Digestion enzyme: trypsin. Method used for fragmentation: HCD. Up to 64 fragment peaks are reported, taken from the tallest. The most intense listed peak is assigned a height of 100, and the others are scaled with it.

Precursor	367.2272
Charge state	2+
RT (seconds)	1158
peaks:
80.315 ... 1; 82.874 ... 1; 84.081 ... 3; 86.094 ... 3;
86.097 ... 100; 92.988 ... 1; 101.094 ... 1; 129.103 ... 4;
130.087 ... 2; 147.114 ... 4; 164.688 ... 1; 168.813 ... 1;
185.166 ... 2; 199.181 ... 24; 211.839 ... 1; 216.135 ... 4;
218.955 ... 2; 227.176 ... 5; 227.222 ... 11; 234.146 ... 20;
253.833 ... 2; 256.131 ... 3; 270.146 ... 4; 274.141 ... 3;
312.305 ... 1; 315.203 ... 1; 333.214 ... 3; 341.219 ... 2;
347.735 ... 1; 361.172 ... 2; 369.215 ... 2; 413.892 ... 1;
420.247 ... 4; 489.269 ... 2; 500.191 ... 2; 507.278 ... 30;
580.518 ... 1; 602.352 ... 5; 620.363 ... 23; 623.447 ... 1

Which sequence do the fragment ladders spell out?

Precursor m/z = 367.2272, charge = 2+, neutral mass = 732.440 Da.

y ions: C-terminus first, starting mass water plus a proton (19.018):
y1 147.114: +128.096 = K
y2 234.146: +87.032 = S
y3 333.214: +99.068 = V
y4 420.247: +87.033 = S
y5 507.278: +87.031 = S
y6 620.363: +113.085 = L/I
Beyond the last y ion, up to the whole peptide (MH+): 113.08 = L/I

Assigned peptide ILSSVSK, theoretical mass 732.438 Da. The steps do not tell L from I, so the letters chosen there are not shown by the ladders.

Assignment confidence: 99%
Fragment matches:
mz,ion
84.081,immonium K-NH3
86.097,immonium L/I
129.103,y1-H2O
130.087,y1-NH3
147.114,y1
199.181,a2
216.135,y2-H2O
227.176,b2
234.146,y2
256.131,int SSV-H2O
274.141,int SSV
315.203,y3-H2O
333.214,y3
361.172,int SSVS
420.247,y4
489.269,y5-H2O
507.278,y5
602.352,y6-H2O
620.363,y6